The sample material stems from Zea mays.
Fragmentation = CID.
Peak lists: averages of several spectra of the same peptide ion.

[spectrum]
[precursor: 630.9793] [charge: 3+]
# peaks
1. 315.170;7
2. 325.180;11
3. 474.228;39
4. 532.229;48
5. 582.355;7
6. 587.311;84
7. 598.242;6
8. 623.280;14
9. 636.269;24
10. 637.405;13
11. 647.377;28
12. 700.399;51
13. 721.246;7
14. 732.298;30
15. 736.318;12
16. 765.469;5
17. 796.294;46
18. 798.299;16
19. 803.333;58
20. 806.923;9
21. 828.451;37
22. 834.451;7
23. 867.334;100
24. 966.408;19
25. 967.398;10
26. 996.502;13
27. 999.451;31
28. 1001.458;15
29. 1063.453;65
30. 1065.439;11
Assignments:
- 636.269: y5+
- 796.294: y6+
- 867.334: y7+
- 966.408: y8+
- 1063.453: y9+
- 532.229: y9++
- 474.228: b4+
- 587.311: b5+
- 700.399: b6+
- 828.451: b7+
- 315.170: y3-CH4SO+
- 732.298: y6-CH4SO+
- 803.333: y7-CH4SO+
- 999.451: y9-CH4SO+
- 325.180: internal QPV
- 967.398: y8+ 13C
Proposed peptide: M[Oxidation]VVQLIQPVAC[Carbamidomethyl]EQGM[Oxidation]R (very strong)
PTMs: oxidation on M1, carbamidomethylation on C11 and oxidation on M15 | Chemical formula: C78H135N23O25S3 | Matched intensity: 80% | Residues whose order the peaks leave open: M1-Q4, E12-R16